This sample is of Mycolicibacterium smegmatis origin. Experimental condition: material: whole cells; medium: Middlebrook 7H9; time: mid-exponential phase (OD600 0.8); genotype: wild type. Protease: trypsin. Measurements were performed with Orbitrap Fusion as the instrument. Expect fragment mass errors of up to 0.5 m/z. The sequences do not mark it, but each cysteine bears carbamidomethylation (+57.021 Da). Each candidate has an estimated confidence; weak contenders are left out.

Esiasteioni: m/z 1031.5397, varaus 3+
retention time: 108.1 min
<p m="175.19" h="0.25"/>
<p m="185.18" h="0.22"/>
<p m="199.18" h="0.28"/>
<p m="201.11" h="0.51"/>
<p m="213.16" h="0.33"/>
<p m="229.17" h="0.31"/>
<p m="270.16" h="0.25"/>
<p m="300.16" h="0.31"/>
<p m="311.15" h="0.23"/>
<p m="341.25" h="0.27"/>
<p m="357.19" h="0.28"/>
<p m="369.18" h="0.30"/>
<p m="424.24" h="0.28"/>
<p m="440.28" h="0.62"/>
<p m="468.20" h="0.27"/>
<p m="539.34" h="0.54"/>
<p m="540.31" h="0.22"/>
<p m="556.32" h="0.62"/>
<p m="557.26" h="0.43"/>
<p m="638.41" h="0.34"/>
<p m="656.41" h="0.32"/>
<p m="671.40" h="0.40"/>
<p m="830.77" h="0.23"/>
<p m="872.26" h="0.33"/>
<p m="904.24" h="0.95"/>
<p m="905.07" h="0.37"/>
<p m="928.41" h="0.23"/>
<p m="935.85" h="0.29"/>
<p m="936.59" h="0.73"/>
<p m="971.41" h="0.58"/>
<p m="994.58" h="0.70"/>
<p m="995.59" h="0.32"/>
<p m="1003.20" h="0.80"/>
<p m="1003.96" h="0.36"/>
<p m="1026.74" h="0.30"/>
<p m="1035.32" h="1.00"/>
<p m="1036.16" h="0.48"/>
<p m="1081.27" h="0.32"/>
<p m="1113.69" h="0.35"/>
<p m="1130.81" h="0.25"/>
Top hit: DLAGTVVLVGVPTPDM(+15.99)KLEM(+15.99)PLIDFFSR 90%
Modified residues: oxidation on M16 and oxidation on M20
Calculated mass: 3091.5974 Da
Error: -0.0 ppm
Backbone bonds with an ion: 10 of 27
Source protein: Zinc-dependent alcohol dehydrogenase AdhE2 (adhE2, I7GBX4)
Neutral mass: 3091.597 Da
Order not shown by the fragments: D1-L2, T5-V7, L8-V11, P12-T13, P14-M20, P21-I23, F25-S27
Assigned peaks:
<p m="175.19" h="0.25"/> [y1+]
<p m="185.18" h="0.22"/> [?]
<p m="199.18" h="0.28"/> [?]
<p m="201.11" h="0.51"/> [a2+]
<p m="213.16" h="0.33"/> [?]
<p m="229.17" h="0.31"/> [b2+]
<p m="270.16" h="0.25"/> [?]
<p m="300.16" h="0.31"/> [b3+]
<p m="311.15" h="0.23"/> [?]
<p m="341.25" h="0.27"/> [?]
<p m="357.19" h="0.28"/> [b4+]
<p m="369.18" h="0.30"/> [?]
<p m="424.24" h="0.28"/> [?]
<p m="440.28" h="0.62"/> [b5-H2O+]
<p m="468.20" h="0.27"/> [?]
<p m="539.34" h="0.54"/> [b6-H2O+ or y4-NH3+]
<p m="540.31" h="0.22"/> [?]
<p m="556.32" h="0.62"/> [y4+]
<p m="557.26" h="0.43"/> [?]
<p m="638.41" h="0.34"/> [b7-H2O+]
<p m="656.41" h="0.32"/> [b7+]
<p m="671.40" h="0.40"/> [y5+]
<p m="830.77" h="0.23"/> [?]
<p m="872.26" h="0.33"/> [?]
<p m="904.24" h="0.95"/> [?]
<p m="905.07" h="0.37"/> [?]
<p m="928.41" h="0.23"/> [?]
<p m="935.85" h="0.29"/> [y15++]
<p m="936.59" h="0.73"/> [?]
<p m="971.41" h="0.58"/> [?]
<p m="994.58" h="0.70"/> [y8+]
<p m="995.59" h="0.32"/> [y8+ iso1]
<p m="1003.20" h="0.80"/> [?]
<p m="1003.96" h="0.36"/> [?]
<p m="1026.74" h="0.30"/> [?]
<p m="1035.32" h="1.00"/> [y17++]
<p m="1036.16" h="0.48"/> [?]
<p m="1081.27" h="0.32"/> [?]
<p m="1113.69" h="0.35"/> [?]
<p m="1130.81" h="0.25"/> [?]